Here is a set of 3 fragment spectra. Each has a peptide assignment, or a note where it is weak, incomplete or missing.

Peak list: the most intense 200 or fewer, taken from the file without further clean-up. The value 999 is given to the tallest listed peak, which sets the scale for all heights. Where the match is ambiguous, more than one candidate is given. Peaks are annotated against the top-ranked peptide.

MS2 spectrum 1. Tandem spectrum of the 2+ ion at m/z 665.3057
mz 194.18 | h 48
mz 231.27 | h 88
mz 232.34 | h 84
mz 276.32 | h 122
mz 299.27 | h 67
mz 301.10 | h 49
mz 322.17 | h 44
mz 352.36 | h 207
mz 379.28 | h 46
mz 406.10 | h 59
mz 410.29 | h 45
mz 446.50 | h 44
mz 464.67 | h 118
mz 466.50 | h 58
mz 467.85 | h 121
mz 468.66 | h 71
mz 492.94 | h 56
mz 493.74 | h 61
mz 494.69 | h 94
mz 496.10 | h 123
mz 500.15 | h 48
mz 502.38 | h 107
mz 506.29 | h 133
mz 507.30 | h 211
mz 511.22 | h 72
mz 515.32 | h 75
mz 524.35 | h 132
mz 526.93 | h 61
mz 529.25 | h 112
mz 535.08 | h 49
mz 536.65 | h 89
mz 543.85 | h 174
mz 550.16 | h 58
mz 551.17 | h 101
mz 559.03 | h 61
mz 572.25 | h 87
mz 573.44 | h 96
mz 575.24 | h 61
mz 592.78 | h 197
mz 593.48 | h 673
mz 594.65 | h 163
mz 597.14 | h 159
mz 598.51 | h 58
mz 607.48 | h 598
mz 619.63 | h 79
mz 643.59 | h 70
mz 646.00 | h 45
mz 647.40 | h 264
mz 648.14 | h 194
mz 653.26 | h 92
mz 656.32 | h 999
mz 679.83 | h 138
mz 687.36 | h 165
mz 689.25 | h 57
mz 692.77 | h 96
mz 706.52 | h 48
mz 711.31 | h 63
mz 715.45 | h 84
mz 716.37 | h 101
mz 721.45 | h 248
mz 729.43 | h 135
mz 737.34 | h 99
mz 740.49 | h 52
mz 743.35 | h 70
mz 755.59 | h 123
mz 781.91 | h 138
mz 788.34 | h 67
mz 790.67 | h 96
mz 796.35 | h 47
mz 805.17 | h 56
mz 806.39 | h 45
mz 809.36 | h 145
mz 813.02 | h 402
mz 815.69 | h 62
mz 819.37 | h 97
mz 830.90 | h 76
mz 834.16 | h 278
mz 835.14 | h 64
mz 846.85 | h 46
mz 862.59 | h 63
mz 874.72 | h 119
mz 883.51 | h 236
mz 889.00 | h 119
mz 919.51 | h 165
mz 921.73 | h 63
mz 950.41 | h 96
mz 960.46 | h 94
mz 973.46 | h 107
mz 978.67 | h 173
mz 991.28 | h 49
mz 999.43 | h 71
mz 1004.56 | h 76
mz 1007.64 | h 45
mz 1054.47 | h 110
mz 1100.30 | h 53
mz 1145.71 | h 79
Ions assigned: y2 +TR = 276.32, y4 +TE = 506.29, y5 +S = 593.48, y6 +Q = 721.45, y8 +SL = 921.73, y9 +G = 978.67, y10 +S(ph) = 1145.71, y10(2+) = 573.44, b3 +AIS(ph) = 352.36, b5 +GS = 496.10, b7 +LQ = 737.34, b10 +STE = 1054.47, b6-H3PO4 = 511.22, p-H2O(2+) = 656.32, y5 M+1 = 594.65
Proposed sequence: AIS(ph)GSLQSTETR
How sure: good
Runners-up: AISGS(ph)LQSTETR - speculative
Positional isomers that this scan does not fully resolve.
Bonds covered: 8 of 11

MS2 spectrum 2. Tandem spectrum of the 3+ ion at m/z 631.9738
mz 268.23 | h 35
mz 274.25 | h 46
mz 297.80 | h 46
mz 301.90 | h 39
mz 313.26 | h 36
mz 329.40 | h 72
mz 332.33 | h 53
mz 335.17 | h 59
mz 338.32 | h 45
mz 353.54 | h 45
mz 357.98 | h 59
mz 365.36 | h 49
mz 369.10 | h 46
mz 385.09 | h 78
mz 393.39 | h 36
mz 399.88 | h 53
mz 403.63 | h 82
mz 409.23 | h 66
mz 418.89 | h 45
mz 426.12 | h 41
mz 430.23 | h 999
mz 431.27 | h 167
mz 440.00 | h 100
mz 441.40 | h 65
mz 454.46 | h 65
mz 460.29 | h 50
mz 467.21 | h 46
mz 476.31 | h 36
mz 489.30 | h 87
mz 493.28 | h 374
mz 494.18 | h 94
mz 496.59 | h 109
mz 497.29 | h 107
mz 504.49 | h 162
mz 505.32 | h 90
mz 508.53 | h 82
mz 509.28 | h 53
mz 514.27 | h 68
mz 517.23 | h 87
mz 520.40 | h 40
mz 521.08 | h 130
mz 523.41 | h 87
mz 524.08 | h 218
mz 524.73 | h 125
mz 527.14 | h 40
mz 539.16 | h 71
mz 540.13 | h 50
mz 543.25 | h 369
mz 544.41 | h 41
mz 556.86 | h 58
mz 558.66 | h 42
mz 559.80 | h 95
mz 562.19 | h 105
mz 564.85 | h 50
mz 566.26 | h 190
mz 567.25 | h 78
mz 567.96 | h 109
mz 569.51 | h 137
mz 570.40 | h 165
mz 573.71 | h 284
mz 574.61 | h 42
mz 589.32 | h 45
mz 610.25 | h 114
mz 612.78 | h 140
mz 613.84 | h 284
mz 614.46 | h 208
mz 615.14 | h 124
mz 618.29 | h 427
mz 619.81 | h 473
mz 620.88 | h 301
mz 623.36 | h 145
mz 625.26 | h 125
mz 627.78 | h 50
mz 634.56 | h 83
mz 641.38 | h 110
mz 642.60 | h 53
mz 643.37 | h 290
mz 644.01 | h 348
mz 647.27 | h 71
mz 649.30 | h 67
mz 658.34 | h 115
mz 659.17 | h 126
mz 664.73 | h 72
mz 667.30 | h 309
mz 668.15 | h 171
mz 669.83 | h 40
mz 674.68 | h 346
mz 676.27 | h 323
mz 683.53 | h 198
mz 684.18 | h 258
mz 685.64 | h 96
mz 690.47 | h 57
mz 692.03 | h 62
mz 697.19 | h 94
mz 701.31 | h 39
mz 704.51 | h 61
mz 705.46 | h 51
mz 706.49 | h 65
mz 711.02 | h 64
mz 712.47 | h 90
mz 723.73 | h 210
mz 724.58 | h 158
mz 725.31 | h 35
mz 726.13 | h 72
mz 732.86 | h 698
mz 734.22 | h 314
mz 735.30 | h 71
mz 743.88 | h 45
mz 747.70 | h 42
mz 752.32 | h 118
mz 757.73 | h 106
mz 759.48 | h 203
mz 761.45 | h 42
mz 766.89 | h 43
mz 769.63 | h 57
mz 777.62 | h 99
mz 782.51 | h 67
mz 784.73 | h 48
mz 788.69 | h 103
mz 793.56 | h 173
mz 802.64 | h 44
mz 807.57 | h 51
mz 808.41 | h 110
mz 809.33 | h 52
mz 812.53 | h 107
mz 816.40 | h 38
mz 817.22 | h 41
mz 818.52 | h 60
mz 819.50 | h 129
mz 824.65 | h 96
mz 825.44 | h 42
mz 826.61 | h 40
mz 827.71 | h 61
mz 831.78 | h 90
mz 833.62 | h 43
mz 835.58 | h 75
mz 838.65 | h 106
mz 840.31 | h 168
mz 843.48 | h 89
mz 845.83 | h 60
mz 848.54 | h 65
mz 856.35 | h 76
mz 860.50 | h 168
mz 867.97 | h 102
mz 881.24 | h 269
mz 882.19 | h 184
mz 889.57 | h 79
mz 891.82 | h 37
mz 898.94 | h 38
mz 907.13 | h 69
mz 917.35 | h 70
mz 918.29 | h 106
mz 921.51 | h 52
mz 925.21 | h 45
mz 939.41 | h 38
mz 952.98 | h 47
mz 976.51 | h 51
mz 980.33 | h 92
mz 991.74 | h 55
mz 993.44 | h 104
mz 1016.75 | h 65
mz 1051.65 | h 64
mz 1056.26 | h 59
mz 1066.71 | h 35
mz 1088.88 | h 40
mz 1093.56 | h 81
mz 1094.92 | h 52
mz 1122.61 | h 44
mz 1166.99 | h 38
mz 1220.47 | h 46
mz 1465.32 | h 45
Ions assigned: y4 = 430.23, y5 +L = 543.25, y6 +A = 614.46, y15(2+) = 643.37, b6 = 706.49, b7 +S = 793.56, b15(2+) = 676.27, b16(2+) +L = 732.86, b19(2+) +PSA = 860.50, b8-H3PO4 = 752.32, b15-H2O(2+) = 667.30, b16-H3PO4(2+) = 684.18, y4 M+1 = 431.27, y5 M+1 = 544.41
Proposed sequence: SLQS(ph)LPSGGAAGSSALPSAR
How sure: tentative
Runners-up: S(ph)LQSLPSGGAAGSSALPSAR - speculative
Positional isomers that this scan does not fully resolve.

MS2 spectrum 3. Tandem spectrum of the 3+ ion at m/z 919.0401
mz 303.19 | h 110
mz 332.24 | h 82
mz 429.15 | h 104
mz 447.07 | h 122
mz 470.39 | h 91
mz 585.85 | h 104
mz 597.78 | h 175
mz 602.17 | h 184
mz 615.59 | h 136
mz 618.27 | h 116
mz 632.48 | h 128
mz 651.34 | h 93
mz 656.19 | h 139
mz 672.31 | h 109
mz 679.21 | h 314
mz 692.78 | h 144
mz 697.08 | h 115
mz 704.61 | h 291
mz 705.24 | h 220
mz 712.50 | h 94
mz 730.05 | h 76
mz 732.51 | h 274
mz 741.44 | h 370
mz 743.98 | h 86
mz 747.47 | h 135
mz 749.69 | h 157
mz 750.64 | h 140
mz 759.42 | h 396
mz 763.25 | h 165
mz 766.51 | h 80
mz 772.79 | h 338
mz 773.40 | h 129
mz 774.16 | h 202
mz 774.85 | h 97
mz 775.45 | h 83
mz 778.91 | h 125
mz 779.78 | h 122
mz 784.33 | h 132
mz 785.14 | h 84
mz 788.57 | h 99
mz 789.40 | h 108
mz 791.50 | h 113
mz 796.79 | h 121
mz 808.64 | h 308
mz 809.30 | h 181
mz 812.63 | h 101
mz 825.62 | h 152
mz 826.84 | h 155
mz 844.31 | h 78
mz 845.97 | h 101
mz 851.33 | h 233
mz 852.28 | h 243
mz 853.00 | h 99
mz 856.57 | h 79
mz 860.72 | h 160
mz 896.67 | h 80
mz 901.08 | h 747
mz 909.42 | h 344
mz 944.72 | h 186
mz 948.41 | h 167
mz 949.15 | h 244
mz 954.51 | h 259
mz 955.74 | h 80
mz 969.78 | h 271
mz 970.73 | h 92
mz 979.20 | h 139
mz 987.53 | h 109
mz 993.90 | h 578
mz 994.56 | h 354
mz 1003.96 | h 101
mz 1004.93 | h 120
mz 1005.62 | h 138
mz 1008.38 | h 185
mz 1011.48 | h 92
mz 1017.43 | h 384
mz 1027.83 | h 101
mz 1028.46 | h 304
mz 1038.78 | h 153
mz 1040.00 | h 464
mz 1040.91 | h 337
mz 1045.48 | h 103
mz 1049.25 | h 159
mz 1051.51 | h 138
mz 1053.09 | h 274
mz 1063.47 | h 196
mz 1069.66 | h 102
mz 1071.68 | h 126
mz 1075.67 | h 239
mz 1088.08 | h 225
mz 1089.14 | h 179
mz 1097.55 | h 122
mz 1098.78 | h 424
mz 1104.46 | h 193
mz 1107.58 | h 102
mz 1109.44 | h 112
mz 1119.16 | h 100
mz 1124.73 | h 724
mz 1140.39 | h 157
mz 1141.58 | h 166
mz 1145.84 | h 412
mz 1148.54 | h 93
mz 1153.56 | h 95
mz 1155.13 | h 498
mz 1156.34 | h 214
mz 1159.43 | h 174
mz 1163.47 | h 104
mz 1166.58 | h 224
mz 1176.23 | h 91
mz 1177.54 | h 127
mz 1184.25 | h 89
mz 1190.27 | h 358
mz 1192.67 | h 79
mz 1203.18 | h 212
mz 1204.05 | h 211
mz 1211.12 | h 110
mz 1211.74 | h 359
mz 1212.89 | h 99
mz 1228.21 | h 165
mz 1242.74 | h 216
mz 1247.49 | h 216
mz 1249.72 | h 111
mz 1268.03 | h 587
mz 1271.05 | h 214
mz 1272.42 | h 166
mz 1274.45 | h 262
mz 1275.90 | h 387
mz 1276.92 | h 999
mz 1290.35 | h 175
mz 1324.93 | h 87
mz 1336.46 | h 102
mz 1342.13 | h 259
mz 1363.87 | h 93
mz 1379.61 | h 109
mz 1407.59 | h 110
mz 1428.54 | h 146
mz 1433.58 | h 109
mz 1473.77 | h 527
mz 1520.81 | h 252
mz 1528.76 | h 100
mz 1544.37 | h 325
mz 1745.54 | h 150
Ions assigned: y4 = 332.24, y5 +D = 447.07, y8 +C(cam)AI = 791.50, y9 +Y = 954.51, y10 +D = 1069.66, y11 +A = 1140.39, y12 +A = 1211.74, y15(2+) +GNV = 741.44, y19(2+) = 948.41, b11 = 1274.45, b14 +GNV = 1544.37, b14(2+) = 772.79, b15(2+) +A = 808.64, b16(2+) +A = 844.31, b17(2+) +D = 901.08, b20(2+) +YC(cam)A = 1098.78, b21(2+) +I = 1155.13, b24(2+) +DGA = 1276.92, b15-H3PO4(2+) = 759.42, b22-H3PO4(2+) = 1163.47, y12 M+1 = 1212.89
Proposed sequence: DDGYIS(ph)EDEGLGNVAADYC(cam)AIDGAGK
How sure: fair
Runners-up: DDGY(ph)ISEDEGLGNVAADYC(cam)AIDGAGK - speculative
Positional isomers that this scan does not fully resolve.

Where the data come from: The study asks which phosphorylation events depend on the kinase TAR1 in Chlamydomonas reinhardtii under photoautotrophic nitrogen-deficient conditions with air containing 5% CO2. Wild type, the tar1-1 mutant and a third line (C1, probably a complemented line) were sampled at 0, 0.5 and 6 h, with four replicates each, for phosphoproteomics. Experimental condition: organism: Chlamydomonas reinhardtii; material: cells; genotype: wild type; medium: photoautotrophic, nitrogen-deficient, air with 5% CO2. Cleaved with trypsin. Mass spectrometer: LTQ Orbitrap. MS2 resolution: low (0.5 m/z tolerance).